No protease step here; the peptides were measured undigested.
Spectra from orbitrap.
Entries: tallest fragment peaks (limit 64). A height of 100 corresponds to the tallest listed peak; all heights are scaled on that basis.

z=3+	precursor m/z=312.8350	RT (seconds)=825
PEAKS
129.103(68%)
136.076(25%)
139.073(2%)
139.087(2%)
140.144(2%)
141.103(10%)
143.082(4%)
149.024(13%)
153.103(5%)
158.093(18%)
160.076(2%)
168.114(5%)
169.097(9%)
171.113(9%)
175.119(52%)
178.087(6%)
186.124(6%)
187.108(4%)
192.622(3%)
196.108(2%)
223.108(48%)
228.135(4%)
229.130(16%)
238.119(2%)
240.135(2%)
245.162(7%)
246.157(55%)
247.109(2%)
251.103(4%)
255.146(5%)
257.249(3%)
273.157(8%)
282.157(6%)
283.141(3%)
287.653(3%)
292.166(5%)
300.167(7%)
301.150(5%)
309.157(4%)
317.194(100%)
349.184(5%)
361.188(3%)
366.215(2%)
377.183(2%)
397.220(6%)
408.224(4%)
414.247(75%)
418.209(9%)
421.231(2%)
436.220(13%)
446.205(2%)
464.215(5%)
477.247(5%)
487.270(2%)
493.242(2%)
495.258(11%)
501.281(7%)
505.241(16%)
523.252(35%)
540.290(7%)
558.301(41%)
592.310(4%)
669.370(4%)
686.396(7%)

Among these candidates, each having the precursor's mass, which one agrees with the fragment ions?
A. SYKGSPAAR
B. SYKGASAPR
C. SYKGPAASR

A, SYKGSPAAR. b and y ions matched to peaks: 10 for A, 6 for B and 6 for C.

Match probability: 0.99
Peak identities: 317.194 is y3, 414.247 is y4, 246.157 is y2, 175.119 is y1, 223.108 is a2, 558.301 is y6, 523.252 is b5, 136.076 is Imm-Y, 158.093 is y1-NH3, 505.241 is b5-H2O, 229.130 is y2-NH3, 436.220 is b4, 495.258 is a5, 141.103 is PA-CO internal, 418.209 is b4-H2O, 169.097 is PA internal, 273.157 is KGS internal, 540.290 is y6-H2O, 300.167 is y3-NH3, 686.396 is y7, 501.281 is y5, 397.220 is y4-NH3, 186.124 is KG internal, 292.166 is YK internal, 255.146 is KGS-H2O internal, 669.370 is y7-NH3, 251.103 is b2, 408.224 is a4, 143.082 is AA internal, 361.188 is b3-H2O, 240.135 is PAA internal